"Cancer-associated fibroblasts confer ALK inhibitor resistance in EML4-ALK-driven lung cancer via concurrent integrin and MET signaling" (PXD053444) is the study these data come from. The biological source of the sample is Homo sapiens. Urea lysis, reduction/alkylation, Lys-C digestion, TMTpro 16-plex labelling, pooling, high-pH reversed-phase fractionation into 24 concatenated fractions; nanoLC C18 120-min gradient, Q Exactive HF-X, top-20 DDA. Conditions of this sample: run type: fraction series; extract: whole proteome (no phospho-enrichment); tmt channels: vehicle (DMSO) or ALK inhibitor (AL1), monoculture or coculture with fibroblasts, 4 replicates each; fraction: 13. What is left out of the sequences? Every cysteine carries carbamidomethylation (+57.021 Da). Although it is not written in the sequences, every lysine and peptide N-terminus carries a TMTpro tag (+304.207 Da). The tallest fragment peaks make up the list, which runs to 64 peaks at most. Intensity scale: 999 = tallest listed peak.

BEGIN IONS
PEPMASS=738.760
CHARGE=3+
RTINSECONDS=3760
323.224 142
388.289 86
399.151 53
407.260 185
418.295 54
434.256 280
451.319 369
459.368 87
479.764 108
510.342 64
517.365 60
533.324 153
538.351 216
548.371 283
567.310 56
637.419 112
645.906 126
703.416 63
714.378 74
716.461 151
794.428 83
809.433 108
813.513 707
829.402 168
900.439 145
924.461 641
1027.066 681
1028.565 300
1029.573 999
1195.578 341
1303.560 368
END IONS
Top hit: EVFEDAAEIRLVSK (99%)
Mods: only the fixed ones
Molecular formula: C87[13C]14H166N20[15N]4O30
Intensity explained: 34%
Bond coverage: 8 of 13
Source protein: Nucleolin (NCL, P19338)
Protein positions: 411-424
Taxon: Homo sapiens
Precursor neutral mass: 2213.258 Da
Fragment matches: 451.319 [y1+ +K] | 538.351 [y2+ +S] | 637.419 [y3+ +V] | 510.342 [y6++ +IRL] | 645.906 [y9++ +AAE] | 703.416 [y10++ +D] | 434.256 [b1+ +E] | 533.324 [b2+ +V] | 809.433 [b4+ +FE] | 924.461 [b5+ +D] | 1195.578 [b8+ +AAE]